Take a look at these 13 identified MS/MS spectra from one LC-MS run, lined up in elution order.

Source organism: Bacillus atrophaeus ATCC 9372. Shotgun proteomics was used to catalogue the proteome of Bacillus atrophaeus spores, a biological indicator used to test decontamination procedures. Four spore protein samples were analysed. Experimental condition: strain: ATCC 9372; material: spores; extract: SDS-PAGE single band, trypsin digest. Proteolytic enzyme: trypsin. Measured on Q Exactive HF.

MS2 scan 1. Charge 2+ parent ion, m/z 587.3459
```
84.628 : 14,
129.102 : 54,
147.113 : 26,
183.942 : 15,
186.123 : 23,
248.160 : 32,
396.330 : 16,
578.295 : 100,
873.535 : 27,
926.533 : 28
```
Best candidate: GKDKEVGIVTK (highly likely, 90%)
Mods: none
Error: +0.6 ppm
Share of listed intensity explained: 57%
Cleavages seen: 4 of 10
Protein match: serine-type D-Ala-D-Ala carboxypeptidase (BATR1942_18660, A0ABM5M3G3)
Organism: Bacillus atrophaeus
Observed mass: 1172.677 Da
Ions assigned: 129.102 = y1-H2O+, 248.160 = y2+, 926.533 = b9+, 873.535 = y8+, 147.113 = y1+, 186.123 = b2+

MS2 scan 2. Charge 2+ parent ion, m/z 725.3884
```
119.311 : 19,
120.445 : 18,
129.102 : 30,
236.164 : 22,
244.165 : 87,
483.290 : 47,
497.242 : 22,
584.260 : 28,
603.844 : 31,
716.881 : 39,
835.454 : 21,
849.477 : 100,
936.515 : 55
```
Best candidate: QDKAASPPATPAAPK (highly likely, 90%)
Mods: none
Error: -0.1 ppm
Share of listed intensity explained: 85%
Cleavages seen: 5 of 14
Protein match: Non-homologous end joining protein Ku (ku, A0ABN3Z7J4)
Organism: Bacillus atrophaeus
Observed mass: 1448.762 Da
Ions assigned: 849.477 = y9+, 244.165 = y2+, 936.515 = y10+, 483.290 = y5+, 716.881 = prec-NH3++, 603.844 = y13++, 129.102 = y1-H2O+, 584.260 = b6-NH3+, 497.242 = b5-NH3+

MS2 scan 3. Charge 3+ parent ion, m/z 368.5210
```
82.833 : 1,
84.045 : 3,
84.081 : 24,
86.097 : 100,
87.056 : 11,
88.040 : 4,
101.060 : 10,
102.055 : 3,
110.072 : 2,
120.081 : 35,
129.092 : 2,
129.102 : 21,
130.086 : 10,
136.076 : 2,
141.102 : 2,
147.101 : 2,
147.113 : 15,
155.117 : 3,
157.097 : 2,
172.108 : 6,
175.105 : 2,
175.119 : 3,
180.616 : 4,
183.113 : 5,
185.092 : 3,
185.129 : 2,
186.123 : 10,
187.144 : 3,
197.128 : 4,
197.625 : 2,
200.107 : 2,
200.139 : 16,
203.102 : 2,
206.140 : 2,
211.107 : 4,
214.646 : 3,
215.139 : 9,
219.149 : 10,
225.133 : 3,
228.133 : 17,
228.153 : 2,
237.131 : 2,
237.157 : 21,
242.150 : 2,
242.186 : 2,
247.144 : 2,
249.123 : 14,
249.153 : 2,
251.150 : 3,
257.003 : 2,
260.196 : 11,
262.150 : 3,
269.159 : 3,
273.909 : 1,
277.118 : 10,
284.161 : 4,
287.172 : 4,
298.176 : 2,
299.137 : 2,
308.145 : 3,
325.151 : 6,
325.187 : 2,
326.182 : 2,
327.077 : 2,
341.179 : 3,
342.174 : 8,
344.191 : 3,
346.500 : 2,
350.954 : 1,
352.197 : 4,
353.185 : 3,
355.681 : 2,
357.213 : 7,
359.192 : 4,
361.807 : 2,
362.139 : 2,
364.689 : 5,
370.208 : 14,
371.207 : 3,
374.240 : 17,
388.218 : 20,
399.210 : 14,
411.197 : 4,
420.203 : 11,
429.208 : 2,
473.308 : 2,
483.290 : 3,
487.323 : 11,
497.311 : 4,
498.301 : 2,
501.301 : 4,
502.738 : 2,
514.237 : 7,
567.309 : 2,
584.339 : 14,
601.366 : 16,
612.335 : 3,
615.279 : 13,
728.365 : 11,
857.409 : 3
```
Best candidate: VFELTDHSR (almost certain, 99%)
Mods: none
Error: +0.4 ppm
Share of listed intensity explained: 35%
Cleavages seen: 8 of 8
Protein match: Ribosomal-protein-serine N-acetyltransferase (BATR1942_00425, A0ABM5LT43)
Organism: Bacillus atrophaeus
Observed mass: 1102.541 Da
Ions assigned: 86.097 = imm L/I, 120.081 = imm F, 399.210 = y3+, 615.279 = y5+, 420.203 = y7-H2O++, 728.365 = y6+, 219.149 = a2+, 514.237 = y4+, 364.689 = y6++, 88.040 = imm D, 308.145 = y5++, 175.119 = y1+, 262.150 = y2+, 84.045 = imm E-H2O, 102.055 = imm E, 857.409 = y7+, 429.208 = y7++, 110.072 = imm H, 200.107 = y3++, 247.144 = b2+, 355.681 = y6-H2O++, 502.738 = y8++, 299.137 = y5-H2O++
Apparently also in the isolation window: GKTTLNINIK, charge 3, m/z 367.89; its peaks: 147.113 = y1+, 186.123 = b2+, 260.196 = y2+, 287.172 = b3+, 374.240 = y3+, 388.218 = b4+, 487.323 = y4+, 501.301 = b5+, 601.366 = y5+

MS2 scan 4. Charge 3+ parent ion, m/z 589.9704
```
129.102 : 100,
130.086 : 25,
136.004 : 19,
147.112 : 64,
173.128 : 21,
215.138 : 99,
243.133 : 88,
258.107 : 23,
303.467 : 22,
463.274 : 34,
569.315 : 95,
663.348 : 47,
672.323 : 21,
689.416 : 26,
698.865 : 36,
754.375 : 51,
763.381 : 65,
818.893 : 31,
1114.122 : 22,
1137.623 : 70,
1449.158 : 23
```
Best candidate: IEEAGMPDHVKETALK (highly likely, 90%)
Mods: none
Error: +1.2 ppm
Share of listed intensity explained: 87%
Cleavages seen: 7 of 15
Protein match: Lon protease (lon, A0ABM5LZH6)
Organism: Bacillus atrophaeus
Observed mass: 1766.889 Da
Ions assigned: 129.102 = y1-H2O+, 215.138 = a2+, 569.315 = y10++, 243.133 = b2+, 1137.623 = y10+, 763.381 = y14++, 147.112 = y1+, 754.375 = y14-H2O++, 663.348 = y12++, 698.865 = y13++, 463.274 = y8++, 818.893 = y15-H2O++, 689.416 = y6+, 130.086 = y1-NH3+, 258.107 = EAG internal

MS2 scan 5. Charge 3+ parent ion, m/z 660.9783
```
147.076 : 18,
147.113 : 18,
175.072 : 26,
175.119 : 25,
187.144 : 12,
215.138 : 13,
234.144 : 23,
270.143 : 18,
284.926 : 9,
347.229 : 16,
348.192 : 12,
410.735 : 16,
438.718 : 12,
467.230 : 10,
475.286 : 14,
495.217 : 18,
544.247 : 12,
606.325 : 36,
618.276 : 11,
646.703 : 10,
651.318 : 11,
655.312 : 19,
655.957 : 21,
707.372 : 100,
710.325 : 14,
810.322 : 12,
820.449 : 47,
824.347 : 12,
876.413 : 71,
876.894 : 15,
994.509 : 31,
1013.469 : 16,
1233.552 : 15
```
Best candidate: KTSSSAWGYHPQEFAER (highly likely, 90%)
Mods: none
Error: +0.2 ppm
Share of listed intensity explained: 31%
Cleavages seen: 7 of 16
Protein match: YkzH (BATR1942_03695, A0ABM5LV36)
Organism: Bacillus atrophaeus
Observed mass: 1979.913 Da
Ions assigned: 876.413 = y7+, 175.119 = y1+, 655.312 = prec-NH3+++, 1013.469 = y8+, 1233.552 = y10+, 710.325 = y11++, 438.718 = y7++, 544.247 = b10-H2O++, 824.347 = y14-NH3++, 618.276 = y16+++, 651.318 = y5+

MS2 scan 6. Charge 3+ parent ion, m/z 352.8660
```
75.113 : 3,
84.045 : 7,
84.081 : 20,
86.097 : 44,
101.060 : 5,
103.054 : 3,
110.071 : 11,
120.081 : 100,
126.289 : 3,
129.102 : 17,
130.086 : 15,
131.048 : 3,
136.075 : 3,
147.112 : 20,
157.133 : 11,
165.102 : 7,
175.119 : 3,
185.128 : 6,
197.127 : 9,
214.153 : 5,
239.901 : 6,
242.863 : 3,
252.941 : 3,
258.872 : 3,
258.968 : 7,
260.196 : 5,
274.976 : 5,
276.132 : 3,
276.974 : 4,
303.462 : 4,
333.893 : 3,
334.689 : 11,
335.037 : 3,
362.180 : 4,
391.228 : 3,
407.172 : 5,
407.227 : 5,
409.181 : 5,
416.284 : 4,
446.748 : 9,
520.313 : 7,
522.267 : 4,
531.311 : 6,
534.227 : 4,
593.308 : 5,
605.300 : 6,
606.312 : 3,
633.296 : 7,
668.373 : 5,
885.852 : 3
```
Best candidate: FQLHDGVLK (almost certain, 99%)
Mods: none
Error: -0.2 ppm
Share of listed intensity explained: 65%
Cleavages seen: 6 of 8
Protein match: ABC transporter (ATP-binding protein) (BATR1942_12980, A0ABM5M0I6)
Organism: Bacillus atrophaeus
Observed mass: 1055.576 Da
Ions assigned: 120.081 = imm F, 86.097 = imm L/I, 147.112 = y1+, 84.081 = imm K-NH3, 129.102 = y1-H2O+, 130.086 = y1-NH3+, 110.071 = imm H, 334.689 = y6++, 446.748 = y8-NH3++, 84.045 = imm Q-NH3, 531.311 = y5+, 409.181 = HDGV internal, 260.196 = y2+, 668.373 = y6+, 416.284 = y4+, 276.132 = b2+, 391.228 = y7++

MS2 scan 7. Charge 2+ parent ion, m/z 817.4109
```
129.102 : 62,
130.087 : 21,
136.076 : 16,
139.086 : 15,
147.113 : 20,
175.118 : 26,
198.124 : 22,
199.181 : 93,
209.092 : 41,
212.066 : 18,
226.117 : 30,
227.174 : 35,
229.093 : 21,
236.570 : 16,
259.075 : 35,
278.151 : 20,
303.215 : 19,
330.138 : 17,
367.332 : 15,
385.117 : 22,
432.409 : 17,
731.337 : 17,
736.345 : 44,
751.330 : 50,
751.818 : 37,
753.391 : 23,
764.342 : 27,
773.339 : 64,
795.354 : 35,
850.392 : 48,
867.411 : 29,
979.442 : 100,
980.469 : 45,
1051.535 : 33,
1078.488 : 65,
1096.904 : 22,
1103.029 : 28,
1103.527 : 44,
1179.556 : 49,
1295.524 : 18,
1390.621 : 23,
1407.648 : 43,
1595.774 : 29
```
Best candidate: LINNTVENTDEIMK (almost certain, 99%)
Mods: none
Error: +2.7 ppm
Share of listed intensity explained: 44%
Cleavages seen: 8 of 13
Protein match: Aromatic acid exporter family protein (BATR1942_01925, A0ABN3Z7E1)
Organism: Bacillus atrophaeus
Observed mass: 1632.807 Da
Ions assigned: 979.442 = y8+, 199.181 = a2+, 1078.488 = y9+, 129.102 = y1-H2O+, 1179.556 = y10+, 850.392 = y7+, 736.345 = y6+, 1407.648 = y12+, 227.174 = b2+, 1390.621 = y12-NH3+, 130.087 = y1-NH3+, 147.113 = y1+, 278.151 = y2+, 330.138 = NNT internal

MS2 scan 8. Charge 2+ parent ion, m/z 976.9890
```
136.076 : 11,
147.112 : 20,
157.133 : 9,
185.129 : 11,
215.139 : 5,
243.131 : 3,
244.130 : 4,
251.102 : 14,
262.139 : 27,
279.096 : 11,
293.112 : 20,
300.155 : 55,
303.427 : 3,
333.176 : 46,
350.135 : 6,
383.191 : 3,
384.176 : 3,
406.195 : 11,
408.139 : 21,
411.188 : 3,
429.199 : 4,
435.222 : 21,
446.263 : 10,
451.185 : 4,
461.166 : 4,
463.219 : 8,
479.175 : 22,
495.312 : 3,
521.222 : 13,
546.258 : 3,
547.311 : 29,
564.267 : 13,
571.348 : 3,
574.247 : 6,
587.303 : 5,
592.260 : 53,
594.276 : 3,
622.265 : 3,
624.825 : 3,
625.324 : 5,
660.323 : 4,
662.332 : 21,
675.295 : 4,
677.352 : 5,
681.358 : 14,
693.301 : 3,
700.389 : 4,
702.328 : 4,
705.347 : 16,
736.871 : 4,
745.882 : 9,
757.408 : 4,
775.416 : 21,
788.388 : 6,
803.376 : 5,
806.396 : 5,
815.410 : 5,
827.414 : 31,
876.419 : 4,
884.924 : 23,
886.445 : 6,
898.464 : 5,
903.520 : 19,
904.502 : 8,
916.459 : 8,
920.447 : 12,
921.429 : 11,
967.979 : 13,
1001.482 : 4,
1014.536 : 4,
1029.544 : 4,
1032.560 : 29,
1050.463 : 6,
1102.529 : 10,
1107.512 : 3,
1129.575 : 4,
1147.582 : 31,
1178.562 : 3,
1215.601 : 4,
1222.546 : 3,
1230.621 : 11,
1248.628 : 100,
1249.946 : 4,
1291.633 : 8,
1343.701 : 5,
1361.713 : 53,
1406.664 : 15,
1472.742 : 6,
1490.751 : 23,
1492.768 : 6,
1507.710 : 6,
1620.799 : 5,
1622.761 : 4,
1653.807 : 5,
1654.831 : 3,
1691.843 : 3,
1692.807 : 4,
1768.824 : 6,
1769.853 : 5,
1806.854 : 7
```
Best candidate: LADYEITDEKLDTIADK (almost certain, 99%)
Mods: none
Error: +0.4 ppm
Share of listed intensity explained: 86%
Cleavages seen: 16 of 16
Protein match: YugJ (BATR1942_13530, A0ABN3ZCA4)
Organism: Bacillus atrophaeus
Observed mass: 1951.963 Da
Ions assigned: 1248.628 = y11+, 300.155 = b3+, 1361.713 = y12+, 592.260 = b5+, 333.176 = y3+, 827.414 = y14++, 1147.582 = y10+, 547.311 = y5+, 1032.560 = y9+, 262.139 = y2+, 1490.751 = y13+, 884.924 = y15++, 479.175 = ADYE internal, 435.222 = a4+, 775.416 = y7+, 408.139 = DYE internal, 662.332 = y6+, 147.112 = y1+, 293.112 = YE internal, 903.520 = y8+, 705.347 = b6+, 1406.664 = b12+, 251.102 = DY-CO internal, 681.358 = y12++, 564.267 = a5+, 967.979 = prec-H2O++, 521.222 = DYEI internal, 920.447 = y16++, 279.096 = DY internal, 185.129 = b2+, 406.195 = YEI internal, 136.076 = imm Y, 921.429 = b8+, 1230.621 = y11-H2O+, 446.263 = y4+, 745.882 = y13++, 157.133 = a2+, 463.219 = b4+, 1291.633 = b11+, 1806.854 = b16+, 1472.742 = y13-H2O+, 1050.463 = b9+, 350.135 = ADY internal, 788.388 = b7-H2O+, 574.247 = b5-H2O+, 1507.710 = b13+, 1768.824 = y15+, 1343.701 = y12-H2O+, 215.139 = IT internal, 1620.799 = b14+, 806.396 = b7+, 1653.807 = y14+, 677.352 = a6+, 1014.536 = y9-H2O+, 736.871 = y13-H2O++, 244.130 = y2-H2O+, 876.419 = y15-NH3++, 1129.575 = y10-H2O+, 757.408 = y7-H2O+, 1691.843 = b15+, 1178.562 = b10+, 243.131 = EI internal, 624.825 = y11++

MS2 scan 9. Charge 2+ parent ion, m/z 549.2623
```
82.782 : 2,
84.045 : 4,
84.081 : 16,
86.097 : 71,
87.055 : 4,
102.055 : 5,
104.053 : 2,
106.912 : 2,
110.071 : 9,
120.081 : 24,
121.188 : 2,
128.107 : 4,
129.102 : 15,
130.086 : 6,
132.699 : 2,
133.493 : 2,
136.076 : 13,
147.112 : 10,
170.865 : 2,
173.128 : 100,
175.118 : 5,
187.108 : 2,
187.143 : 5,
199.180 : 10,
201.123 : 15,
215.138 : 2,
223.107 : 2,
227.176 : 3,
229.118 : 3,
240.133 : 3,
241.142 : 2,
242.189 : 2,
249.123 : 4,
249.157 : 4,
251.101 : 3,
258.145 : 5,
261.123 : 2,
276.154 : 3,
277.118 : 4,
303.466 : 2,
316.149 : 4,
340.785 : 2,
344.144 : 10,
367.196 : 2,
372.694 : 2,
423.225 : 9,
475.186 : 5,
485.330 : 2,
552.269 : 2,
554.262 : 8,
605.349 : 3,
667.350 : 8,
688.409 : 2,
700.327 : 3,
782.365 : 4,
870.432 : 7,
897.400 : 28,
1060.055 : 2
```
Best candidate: SIDDLMFEK (almost certain, 99%)
Mods: none
Error: -0.9 ppm
Share of listed intensity explained: 76%
Cleavages seen: 7 of 8
Protein match: Exported N-acetylmuramic acid deacetylase (BATR1942_01595, A0ABN3Z9E0)
Organism: Bacillus atrophaeus
Observed mass: 1096.510 Da
Ions assigned: 173.128 = a2+, 86.097 = imm L/I, 897.400 = y7+, 120.081 = imm F, 84.081 = imm K-NH3, 129.102 = y1-H2O+, 201.123 = b2+, 344.144 = IDD internal, 147.112 = y1+, 423.225 = y3+, 554.262 = y4+, 667.350 = y5+, 130.086 = y1-NH3+, 102.055 = imm E, 475.186 = DDLM internal, 258.145 = y2-H2O+, 249.123 = FE-CO internal, 316.149 = b3+, 782.365 = y6+, 84.045 = imm E-H2O, 277.118 = FE internal, 276.154 = y2+, 229.118 = ID internal, 104.053 = imm M

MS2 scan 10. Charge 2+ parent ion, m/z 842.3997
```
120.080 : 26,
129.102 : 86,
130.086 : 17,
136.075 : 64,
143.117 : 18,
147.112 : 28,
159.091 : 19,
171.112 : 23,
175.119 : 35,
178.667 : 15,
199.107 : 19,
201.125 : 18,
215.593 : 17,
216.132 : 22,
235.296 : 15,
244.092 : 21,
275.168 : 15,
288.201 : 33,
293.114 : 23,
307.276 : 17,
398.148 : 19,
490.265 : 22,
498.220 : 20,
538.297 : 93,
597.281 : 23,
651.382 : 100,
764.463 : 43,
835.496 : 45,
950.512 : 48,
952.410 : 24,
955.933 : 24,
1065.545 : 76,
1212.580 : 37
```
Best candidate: VAGDEM[Oxidation]DDAIISYIR (almost certain, 99%)
Mods: oxidation on M6
Error: +1.6 ppm
Share of listed intensity explained: 57%
Cleavages seen: 10 of 14
Protein match: Cell shape-determining protein MreB (mreB, A0ABN3ZG78)
Organism: Bacillus atrophaeus
Observed mass: 1682.785 Da
Ions assigned: 651.382 = y5+, 538.297 = y4+, 1065.545 = y9+, 136.075 = imm Y, 950.512 = y8+, 835.496 = y7+, 764.463 = y6+, 1212.580 = y10+, 175.119 = y1+, 288.201 = y2+, 171.112 = b2+, 244.092 = AGD internal, 143.117 = a2+

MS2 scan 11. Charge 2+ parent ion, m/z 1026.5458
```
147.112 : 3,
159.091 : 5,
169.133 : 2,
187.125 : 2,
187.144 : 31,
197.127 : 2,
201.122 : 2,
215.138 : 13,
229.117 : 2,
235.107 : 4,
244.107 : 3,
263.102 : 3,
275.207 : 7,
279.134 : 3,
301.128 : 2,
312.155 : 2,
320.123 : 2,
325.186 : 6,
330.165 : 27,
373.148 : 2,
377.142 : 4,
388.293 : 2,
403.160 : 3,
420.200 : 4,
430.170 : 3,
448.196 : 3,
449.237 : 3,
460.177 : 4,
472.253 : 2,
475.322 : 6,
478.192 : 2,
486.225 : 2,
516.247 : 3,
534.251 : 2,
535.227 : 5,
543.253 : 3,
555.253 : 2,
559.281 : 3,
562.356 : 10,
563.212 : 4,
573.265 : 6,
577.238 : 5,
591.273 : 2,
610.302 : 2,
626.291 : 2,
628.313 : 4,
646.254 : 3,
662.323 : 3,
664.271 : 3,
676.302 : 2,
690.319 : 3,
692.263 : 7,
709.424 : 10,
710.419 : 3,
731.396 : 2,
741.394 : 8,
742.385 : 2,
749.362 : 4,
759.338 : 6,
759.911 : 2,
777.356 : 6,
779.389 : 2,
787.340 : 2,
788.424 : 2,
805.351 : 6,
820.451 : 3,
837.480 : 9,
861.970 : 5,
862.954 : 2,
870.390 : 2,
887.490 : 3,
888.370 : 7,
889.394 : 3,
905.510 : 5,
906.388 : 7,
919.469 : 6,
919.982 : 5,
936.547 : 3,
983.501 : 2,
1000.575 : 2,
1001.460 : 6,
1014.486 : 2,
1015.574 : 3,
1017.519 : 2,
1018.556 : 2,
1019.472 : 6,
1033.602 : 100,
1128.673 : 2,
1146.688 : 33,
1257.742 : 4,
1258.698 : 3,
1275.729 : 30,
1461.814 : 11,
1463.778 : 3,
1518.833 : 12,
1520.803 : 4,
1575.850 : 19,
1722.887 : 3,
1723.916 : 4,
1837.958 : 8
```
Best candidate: TIDFGGWELPVQFSSIKK (almost certain, 99%)
Mods: none
Error: +2.1 ppm
Share of listed intensity explained: 77%
Cleavages seen: 16 of 17
Protein match: Aminomethyltransferase (gcvT, A0ABN3ZFM5)
Organism: Bacillus atrophaeus
Observed mass: 2051.077 Da
Ions assigned: 1033.602 = y9+, 1146.688 = y10+, 187.144 = a2+, 1275.729 = y11+, 330.165 = b3+, 1575.850 = y14+, 215.138 = b2+, 1518.833 = y13+, 1461.814 = y12+, 562.356 = y5+, 709.424 = y6+, 837.480 = y7+, 1837.958 = y16+, 906.388 = b8+, 275.207 = y2+, 759.338 = b7-H2O+, 573.265 = b6-H2O+, 777.356 = b7+, 919.469 = y16++, 1019.472 = b9+, 475.322 = y4+, 1001.460 = b9-H2O+, 325.186 = PVQ internal, 159.091 = imm W, 861.970 = y15++, 235.107 = FS internal, 749.362 = a7+, 1257.742 = y11-H2O+, 377.142 = DFGG internal, 516.247 = b5-H2O+, 244.107 = GW internal, 263.102 = DF internal, 936.547 = y8+, 559.281 = PVQFS internal, 820.451 = y7-NH3+, 448.196 = FGGW internal, 1015.574 = y9-H2O+, 430.170 = GGWE internal, 147.112 = y1+, 1258.698 = y11-NH3+, 759.911 = y13++, 788.424 = y14++, 301.128 = GGW internal, 591.273 = b6+, 472.253 = PVQF internal, 373.148 = GWE internal, 320.123 = DFG internal, 312.155 = b3-H2O+, 1017.519 = prec-H2O++, 534.251 = b5+, 388.293 = y3+, 731.396 = y12++, 197.127 = b2-H2O+, 1128.673 = y10-H2O+, 229.117 = ID internal, 201.122 = SI internal

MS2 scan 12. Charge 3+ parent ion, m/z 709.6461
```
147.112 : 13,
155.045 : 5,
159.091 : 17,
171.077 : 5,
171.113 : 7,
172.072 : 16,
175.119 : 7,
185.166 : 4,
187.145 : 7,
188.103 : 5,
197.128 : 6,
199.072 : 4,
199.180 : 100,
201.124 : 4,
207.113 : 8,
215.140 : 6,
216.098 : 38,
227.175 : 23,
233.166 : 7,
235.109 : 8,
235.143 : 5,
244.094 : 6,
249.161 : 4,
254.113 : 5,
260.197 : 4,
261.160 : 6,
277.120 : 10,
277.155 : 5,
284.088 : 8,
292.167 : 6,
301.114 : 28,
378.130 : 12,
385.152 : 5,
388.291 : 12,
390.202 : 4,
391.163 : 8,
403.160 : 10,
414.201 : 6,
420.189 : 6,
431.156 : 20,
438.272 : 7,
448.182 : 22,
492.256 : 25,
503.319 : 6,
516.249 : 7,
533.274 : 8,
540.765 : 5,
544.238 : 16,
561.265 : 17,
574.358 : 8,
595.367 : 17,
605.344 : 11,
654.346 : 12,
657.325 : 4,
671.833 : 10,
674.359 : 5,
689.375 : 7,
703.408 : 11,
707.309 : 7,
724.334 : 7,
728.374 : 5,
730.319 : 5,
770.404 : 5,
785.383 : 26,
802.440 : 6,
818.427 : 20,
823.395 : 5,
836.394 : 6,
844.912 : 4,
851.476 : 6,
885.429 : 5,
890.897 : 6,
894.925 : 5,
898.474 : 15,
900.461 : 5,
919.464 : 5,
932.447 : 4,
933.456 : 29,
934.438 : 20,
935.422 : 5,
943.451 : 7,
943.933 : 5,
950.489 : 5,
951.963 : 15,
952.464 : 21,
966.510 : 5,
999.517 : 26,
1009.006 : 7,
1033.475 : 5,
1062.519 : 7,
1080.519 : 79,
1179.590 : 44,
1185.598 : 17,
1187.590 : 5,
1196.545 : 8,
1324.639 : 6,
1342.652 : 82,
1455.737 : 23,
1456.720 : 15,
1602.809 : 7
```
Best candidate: TNMSFDDMWTIMTDYKK (almost certain, 99%)
Mods: none
Error: +0.3 ppm
Share of listed intensity explained: 15%
Cleavages seen: 10 of 16
Protein match: Polyisoprenyl-teichoic acid--peptidoglycan teichoic acid transferase TagU (tagU, A0ABM5M1T4)
Organism: Bacillus atrophaeus
Observed mass: 2125.916 Da
Ions assigned: 216.098 = b2+, 785.383 = y6+, 999.517 = y8+, 1185.598 = y9+, 159.091 = imm W, 898.474 = y7+, 147.112 = y1+, 654.346 = y5+, 438.272 = y3+, 890.897 = y14++, 277.155 = y4++, 188.103 = a2+, 199.072 = b2-NH3+
Apparently also in the isolation window: IIGNEFIYVFDDEADKLK, charge 3, m/z 710.37; its peaks: 227.175 = b2+, 260.197 = y2+, 388.291 = y3+, 503.319 = y4+, 574.358 = y5+, 818.427 = y7+, 933.456 = y8+, 1080.519 = y9+, 1179.590 = y10+, 1342.652 = y11+, 1455.737 = y12+, 1602.809 = y13+

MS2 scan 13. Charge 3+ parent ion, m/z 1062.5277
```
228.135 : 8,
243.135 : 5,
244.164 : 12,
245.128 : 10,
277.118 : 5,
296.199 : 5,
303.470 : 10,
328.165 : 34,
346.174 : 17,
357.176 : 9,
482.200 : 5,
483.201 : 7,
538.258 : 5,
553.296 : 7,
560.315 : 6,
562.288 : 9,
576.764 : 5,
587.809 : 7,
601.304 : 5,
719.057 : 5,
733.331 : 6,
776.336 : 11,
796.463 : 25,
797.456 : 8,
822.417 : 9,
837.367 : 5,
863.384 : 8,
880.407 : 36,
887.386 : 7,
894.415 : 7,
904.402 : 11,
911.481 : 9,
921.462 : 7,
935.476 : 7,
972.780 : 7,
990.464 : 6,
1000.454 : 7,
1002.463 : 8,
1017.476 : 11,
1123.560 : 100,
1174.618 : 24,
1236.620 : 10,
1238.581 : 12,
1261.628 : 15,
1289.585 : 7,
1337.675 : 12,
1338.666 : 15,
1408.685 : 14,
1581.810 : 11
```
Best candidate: QIEEFEQLDSSIGQPFTIPDDPLLNDPK (highly likely, 90%)
Mods: none
Error: +5.0 ppm
Share of listed intensity explained: 58%
Cleavages seen: 9 of 27
Protein match: Bacteriocin-associated integral membrane protein (BATR1942_20270, A0ABM5M486)
Organism: Bacillus atrophaeus
Observed mass: 3184.561 Da
Ions assigned: 1123.560 = y10+, 328.165 = PFT-H2O internal, 796.463 = y7+, 346.174 = PFT internal, 1261.628 = y23-NH3++, 244.164 = y2+, 1337.675 = y12+, 1581.810 = y14+, 904.402 = b7+, 1017.476 = b8+, 776.336 = b6+, 245.128 = PF internal, 562.288 = y10++, 911.481 = y8+, 357.176 = QLD internal, 228.135 = LN internal, 887.386 = b7-NH3+, 553.296 = PLLND internal, 1000.454 = b8-NH3+, 483.201 = b4-NH3+, 277.118 = EF internal, 243.135 = IE internal